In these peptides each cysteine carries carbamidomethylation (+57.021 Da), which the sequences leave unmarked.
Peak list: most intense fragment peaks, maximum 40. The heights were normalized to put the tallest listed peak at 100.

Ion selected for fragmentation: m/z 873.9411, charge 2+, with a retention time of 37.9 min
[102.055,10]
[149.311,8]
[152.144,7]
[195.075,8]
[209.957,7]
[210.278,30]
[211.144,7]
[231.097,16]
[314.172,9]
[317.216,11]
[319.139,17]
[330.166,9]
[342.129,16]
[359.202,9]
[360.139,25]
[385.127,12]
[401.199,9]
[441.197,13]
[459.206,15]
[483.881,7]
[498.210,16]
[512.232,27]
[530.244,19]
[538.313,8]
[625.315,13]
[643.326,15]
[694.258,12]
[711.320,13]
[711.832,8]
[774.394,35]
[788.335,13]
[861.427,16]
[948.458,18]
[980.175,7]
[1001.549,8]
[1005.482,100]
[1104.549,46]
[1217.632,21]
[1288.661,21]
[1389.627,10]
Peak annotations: 317.216: y3, 774.394: y8, 861.427: y9, 948.458: y10, 1005.482: y11, 1104.549: y12, 1217.632: y13, 1288.661: y14, 231.097: b2, 360.139: b3, 459.206: b4, 530.244: b5, 643.326: b6, 342.129: b3-H2O, 441.197: b4-H2O, 512.232: b5-H2O, 625.315: b6-H2O, 102.055: a1, 330.166: int TEV, 401.199: int TEVA
Candidate sequences: {"ETEVALVGSSPTSGDVAK": "99%"}
Modified residues: none
Mass error: -0.4 ppm
Bonds covered: 10 of 17
Order not fixed by the main ion series: E1-T2, P11-D15, V16-K18

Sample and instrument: Organism(s): Actinia fragacea. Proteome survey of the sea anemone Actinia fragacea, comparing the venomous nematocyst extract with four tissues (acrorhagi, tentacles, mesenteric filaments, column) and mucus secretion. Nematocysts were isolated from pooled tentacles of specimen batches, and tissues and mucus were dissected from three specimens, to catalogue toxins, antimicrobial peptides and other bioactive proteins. The sample: extract: SDT buffer protein extract, trypsin digest. The digestion used trypsin. The experiment used Q Exactive HF as its mass spectrometer.